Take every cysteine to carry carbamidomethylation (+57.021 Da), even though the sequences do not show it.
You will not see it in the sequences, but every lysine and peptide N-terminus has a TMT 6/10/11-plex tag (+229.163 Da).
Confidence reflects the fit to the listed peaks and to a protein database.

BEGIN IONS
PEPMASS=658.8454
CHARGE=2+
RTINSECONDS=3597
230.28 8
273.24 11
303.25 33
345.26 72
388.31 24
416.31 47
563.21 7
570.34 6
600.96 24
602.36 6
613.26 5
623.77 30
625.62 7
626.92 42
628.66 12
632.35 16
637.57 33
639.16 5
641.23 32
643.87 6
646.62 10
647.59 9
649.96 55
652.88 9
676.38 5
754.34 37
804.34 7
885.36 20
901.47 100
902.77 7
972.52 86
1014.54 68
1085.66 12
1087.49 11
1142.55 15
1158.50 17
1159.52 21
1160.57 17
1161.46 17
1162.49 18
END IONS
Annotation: y5-18^2 273.24, y3 303.25, b1 345.26, a2 388.31, b2 416.31, y5 563.21, b4 570.34, a5 613.26, b5 641.23, precursor-18^2 649.96, y6 676.38, b6 754.34, y8 804.34, b7 885.36, y9 901.47, y10 972.52, b8 1014.54, b9 1085.66, b10 1142.55
Interpretation: DAPGALMEAGR
Conf.: 0.99
Mods: only the fixed ones
Chemical formula: C52[13C]4H94N15[15N]O18S
Calculated mass: 1315.6757 Da
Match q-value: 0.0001
Protein's organism: Mus musculus
Neutral mass: 1315.676 Da

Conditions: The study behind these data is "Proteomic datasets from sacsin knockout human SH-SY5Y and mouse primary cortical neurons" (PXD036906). The analysed material came from Mus musculus. The digestion used trypsin. Precursor fragmentation: CID. Fragment m/z values are accurate only to about 0.5.